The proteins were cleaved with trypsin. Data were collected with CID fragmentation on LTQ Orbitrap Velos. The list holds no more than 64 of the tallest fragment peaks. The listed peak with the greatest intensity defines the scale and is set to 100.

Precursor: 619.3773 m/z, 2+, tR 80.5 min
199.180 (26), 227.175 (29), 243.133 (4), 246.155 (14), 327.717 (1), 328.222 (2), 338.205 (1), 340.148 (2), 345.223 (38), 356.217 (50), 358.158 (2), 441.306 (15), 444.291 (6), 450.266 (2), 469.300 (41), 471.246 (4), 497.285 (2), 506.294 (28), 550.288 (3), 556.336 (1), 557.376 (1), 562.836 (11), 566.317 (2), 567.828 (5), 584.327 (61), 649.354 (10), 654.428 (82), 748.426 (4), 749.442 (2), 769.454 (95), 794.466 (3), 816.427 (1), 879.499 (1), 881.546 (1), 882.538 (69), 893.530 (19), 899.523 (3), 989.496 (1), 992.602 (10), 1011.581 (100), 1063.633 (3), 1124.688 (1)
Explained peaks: 246.16 y2 | 345.22 y3 | 444.29 y4 | 557.38 y5 | 654.43 y6 | 327.72 y6^2+ | 769.45 y7 | 882.54 y8 | 1011.58 y9 | 506.29 y9^2+ | 562.84 y10^2+ | 227.18 b2 | 356.22 b3 | 469.30 b4 | 584.33 b5 | 794.47 b7 | 893.53 b8 | 992.60 b9 | 1063.63 b10 | 497.29 y9-18^2+ | 338.21 b3-18 | 566.32 b5-18 | 199.18 a2 | 328.22 a3 | 441.31 a4 | 556.34 a5 | 243.13 int. LE | 340.15 int. EIN(deam)-18 | 358.16 int. EIN(deam) | 471.25 int. LEIN(deam)
Proposed peptide: LLEIN(deam)PLVVAR
ID confidence: 99%
Calculated monoisotopic mass: 1236.7442 Da | Precursor mass error: -3.3 ppm | Matched intensity: 96% | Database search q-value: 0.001 | Precursor neutral mass: 1236.740 Da